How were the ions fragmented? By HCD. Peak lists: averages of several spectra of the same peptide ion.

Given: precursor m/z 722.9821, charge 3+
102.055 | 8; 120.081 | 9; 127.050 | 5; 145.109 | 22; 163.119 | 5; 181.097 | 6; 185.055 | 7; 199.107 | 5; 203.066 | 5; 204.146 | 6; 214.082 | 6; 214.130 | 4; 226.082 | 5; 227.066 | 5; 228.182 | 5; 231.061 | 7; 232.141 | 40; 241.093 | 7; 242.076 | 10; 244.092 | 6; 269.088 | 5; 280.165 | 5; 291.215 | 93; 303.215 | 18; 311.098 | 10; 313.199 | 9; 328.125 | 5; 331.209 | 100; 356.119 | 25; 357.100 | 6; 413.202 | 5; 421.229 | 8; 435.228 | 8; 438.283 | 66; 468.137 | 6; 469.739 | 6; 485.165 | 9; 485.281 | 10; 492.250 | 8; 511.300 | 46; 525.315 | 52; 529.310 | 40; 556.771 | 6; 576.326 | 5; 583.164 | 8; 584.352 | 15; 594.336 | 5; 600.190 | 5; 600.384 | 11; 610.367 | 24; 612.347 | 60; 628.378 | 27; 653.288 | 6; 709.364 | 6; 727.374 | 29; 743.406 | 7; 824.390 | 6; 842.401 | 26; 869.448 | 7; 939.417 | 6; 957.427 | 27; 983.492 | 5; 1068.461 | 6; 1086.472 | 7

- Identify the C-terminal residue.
  Lysine (K)

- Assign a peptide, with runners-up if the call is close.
  (+144.10)-SVPTVDS(+79.97)GNEDDDSSFK(+144.10) (0.99)

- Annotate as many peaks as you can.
  y_1 (291.215), y_2 (438.283), y_3 (525.315), y_4 (612.347), y_5 (727.374), y_6 (842.401), y_7 (957.427), y_8 (1086.472), b_1 (232.141), b_2 (331.209), b_4 (529.310), b_5 (628.378), b_6 (743.406), y_4-H2O (594.336), y_5-H2O (709.364), y_6-H2O (824.390), y_7-H2O (939.417), y_8-H2O (1068.461), b_2-H2O (313.199), b_4-H2O (511.300), b_5-H2O (610.367), b_8-H3PO4 (869.448), b_9-H3PO4 (983.492), a_1 (204.146), a_2 (303.215), a_5 (600.384), int PT-H2O (181.097), int DS-H2O (185.055), int PT (199.107), int DS (203.066), int NE-H2O (226.082), int DD (231.061), int NE (244.092), int PTVD (413.202), immonium E (102.055), immonium F (120.081), intact tag (145.109)

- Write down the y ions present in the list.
  y1, y2, y3, y4, y5, y6, y7 and y8.

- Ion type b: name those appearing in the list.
  b1, b2, b4, b5 and b6.

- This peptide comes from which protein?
  Eukaryotic translation initiation factor 5B (Eif5b, Q05D44), residues 209 to 225.

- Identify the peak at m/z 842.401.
  m/z 842.401 is assigned as y_6, that is, the last 6 residues (DDSSFK), charge 1+.